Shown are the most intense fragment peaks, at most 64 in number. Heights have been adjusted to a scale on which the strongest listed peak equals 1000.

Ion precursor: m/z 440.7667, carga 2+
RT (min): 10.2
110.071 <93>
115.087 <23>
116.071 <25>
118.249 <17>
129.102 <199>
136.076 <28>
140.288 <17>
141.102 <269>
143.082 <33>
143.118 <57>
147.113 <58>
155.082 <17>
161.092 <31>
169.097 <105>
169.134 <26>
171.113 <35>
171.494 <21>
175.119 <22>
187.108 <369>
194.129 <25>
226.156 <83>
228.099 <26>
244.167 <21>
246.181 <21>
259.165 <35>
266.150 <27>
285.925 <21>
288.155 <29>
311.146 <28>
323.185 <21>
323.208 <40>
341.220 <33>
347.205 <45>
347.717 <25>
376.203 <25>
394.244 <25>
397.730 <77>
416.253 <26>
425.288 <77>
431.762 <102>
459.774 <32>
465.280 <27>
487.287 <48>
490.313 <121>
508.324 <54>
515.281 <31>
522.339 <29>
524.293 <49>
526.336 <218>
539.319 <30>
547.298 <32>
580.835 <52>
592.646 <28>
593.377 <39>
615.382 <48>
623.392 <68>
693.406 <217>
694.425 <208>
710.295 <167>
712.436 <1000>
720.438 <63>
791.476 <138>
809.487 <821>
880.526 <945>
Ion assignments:
141.102  a2
169.097  b2
187.108  y2
226.156  internal-PK
266.150  b3
288.155  y3
323.208  internal-PPK
347.717  b7²⁺
394.244  b4
416.253  y4
425.288  internal-PKAK
431.762  precursor-H2O²⁺
465.280  b5
487.287  y5
522.339  internal-PPKAK
526.336  internal-PKAKT
593.377  b6
615.382  y6
623.392  internal-PPKAKT
694.425  b7
712.436  y7
791.476  b8
809.487  y8
880.526  precursor
Best hit: APPKAKTPA
Posterior probability: 0.99
Other contenders: none
Formula: C40H69N11O11 | Theoretical neutral mass: 879.5178 Da | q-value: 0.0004 | Taxon: Homo sapiens

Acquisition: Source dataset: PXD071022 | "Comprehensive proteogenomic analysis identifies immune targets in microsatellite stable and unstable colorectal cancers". Organism of origin: Homo sapiens. Sample details: material: primary tumor tissue (colon); clinical group: colorectal adenocarcinoma; extract: HLA class I peptides (W6/32 immunoprecipitation). No protease digestion was performed before the peptides were measured. Instrument for these spectra: Orbitrap Ascend.